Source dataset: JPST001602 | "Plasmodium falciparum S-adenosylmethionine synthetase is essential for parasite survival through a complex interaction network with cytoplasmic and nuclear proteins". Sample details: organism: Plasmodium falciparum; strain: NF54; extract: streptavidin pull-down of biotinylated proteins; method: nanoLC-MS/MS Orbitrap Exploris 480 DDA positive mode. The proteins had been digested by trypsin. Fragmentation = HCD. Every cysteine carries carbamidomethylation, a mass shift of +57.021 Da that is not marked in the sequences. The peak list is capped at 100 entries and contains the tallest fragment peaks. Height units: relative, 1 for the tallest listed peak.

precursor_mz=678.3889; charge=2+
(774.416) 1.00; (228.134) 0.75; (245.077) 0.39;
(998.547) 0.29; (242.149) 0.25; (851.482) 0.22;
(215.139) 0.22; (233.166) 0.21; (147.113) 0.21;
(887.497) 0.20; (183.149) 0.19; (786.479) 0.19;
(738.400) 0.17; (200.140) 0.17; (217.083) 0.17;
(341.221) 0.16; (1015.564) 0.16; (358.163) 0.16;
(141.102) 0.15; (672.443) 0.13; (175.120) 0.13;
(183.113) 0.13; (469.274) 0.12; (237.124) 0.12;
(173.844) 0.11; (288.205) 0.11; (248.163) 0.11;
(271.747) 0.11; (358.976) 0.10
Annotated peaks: y(1) +K at 147.113, y(7) at 774.416, y(8) +I at 887.497, y(9) +Q at 1015.564, b(2) +IN at 228.134, b(3) +I at 341.221, b(4) +Q at 469.274, y(9)-NH3 at 998.547, a(2) at 200.140, int. IQ at 242.149
Shortlist: {"INIQIPWSSLGK": "highly likely"}
Modified residues: none
Error: +1.7 ppm
Explained intensity: 51%
Cleavages seen: 5 of 11
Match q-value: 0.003
Neutral mass: 1354.763 Da